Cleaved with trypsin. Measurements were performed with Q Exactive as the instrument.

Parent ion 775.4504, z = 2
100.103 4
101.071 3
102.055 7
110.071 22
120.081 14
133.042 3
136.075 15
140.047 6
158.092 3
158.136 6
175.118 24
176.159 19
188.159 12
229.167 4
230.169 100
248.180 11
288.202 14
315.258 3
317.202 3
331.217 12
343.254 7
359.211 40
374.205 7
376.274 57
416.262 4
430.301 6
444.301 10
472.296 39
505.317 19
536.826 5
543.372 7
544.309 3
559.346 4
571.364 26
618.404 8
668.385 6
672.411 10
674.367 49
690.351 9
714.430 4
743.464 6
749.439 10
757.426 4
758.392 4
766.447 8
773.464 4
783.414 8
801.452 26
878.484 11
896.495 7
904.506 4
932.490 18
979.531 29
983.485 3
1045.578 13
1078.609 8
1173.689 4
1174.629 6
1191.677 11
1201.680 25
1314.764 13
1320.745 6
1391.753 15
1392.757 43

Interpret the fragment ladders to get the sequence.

The precursor appears at m/z 775.4504 with charge 2+; its neutral mass is 1548.886 Da.

y ladder (C-terminus first), start = water + proton (19.018):
y1 376.274: +357.256 = K(+229.16)
y2 505.317: +129.043 = E
y3 618.404: +113.087 = L/I
y4 749.439: +131.035 = M
y5 878.484: +129.045 = E
y6 979.531: +101.047 = T
y8 1191.677: +212.146 = perhaps L/I + V (order unknown)
MH+ exceeds the last y ion by 358.22, corresponding to E with the terminal +229.16

For the b series, read from the N-terminus and start from a proton (1.007):
b1 359.211: +358.204 = E with the terminal +229.16
b2 472.296: +113.085 = L/I
b3 571.364: +99.068 = V
b4 672.411: +101.047 = T
b5 801.452: +129.041 = E
b6 932.490: +131.038 = M
b7 1045.578: +113.088 = L/I
b8 1174.629: +129.051 = E
Step from the final b ion to the whole peptide (MH+ - H2O): 357.25 = K(+229.16)

(tmt)-ELVTEMIEK(tmt) matches; calculated mass 1548.884 Da. The mass differences alone cannot distinguish L from I.

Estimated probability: 99%
Fragment annotation:
imm E	102.055
tag ion	230.169
a1	331.217
b1	359.211
y1	376.274
a2	444.301
b2	472.296
y2	505.317
a3	543.372
b3	571.364
y3	618.404
b4	672.411
y4	749.439
p-H2O(2+)	766.447
a5	773.464
b5	801.452
y5	878.484
b6	932.490
y6	979.531
b7	1045.578
b8	1174.629
y8	1191.677